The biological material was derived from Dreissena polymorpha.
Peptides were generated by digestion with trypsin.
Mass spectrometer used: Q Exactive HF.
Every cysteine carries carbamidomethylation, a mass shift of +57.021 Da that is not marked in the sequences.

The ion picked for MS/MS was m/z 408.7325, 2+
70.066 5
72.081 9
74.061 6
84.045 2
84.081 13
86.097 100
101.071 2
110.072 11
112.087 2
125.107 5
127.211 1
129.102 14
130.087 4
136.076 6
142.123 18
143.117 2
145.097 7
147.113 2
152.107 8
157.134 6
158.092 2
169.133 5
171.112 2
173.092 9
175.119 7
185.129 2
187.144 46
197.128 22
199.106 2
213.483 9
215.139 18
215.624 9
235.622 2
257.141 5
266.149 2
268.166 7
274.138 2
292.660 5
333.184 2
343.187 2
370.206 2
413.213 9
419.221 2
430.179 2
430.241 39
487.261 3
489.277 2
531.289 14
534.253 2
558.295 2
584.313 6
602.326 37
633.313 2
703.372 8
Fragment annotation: 70.07 (P immonium), 74.06 (T immonium), 86.10 (L/I immonium), 112.09 (R-NH3 immonium), 145.10 (internal-TA-CO), 158.09 (y1-NH3), 171.11 (internal-TP-CO), 173.09 (internal-TA), 175.12 (y1), 187.14 (a2), 197.13 (b2-H2O), 199.11 (internal-TP), 215.14 (b2), 215.62 (y4^2), 257.14 (y5-H2O^2), 266.15 (y5^2), 268.17 (b3-H2O), 274.14 (internal-TAT), 292.66 (y6-H2O^2), 333.18 (y3), 343.19 (y7-H2O^2), 413.21 (y4-NH3), 430.24 (y4), 531.29 (y5), 584.31 (y6-H2O), 602.33 (y6), 703.37 (y7)
Peptide: LTATPTGR (confidence 99%)
Modifications: none
Chemical formula: C34H61N11O12
Precursor error: +0.4 ppm
Share of listed intensity explained: 73%
Bonds covered: 6 of 7
Protein: Aminopeptidase (DPMN_193970, A0A9D3Y1E4)
Species: Dreissena polymorpha
Observed mass: 815.450 Da
Order not shown by the fragments: T6-G7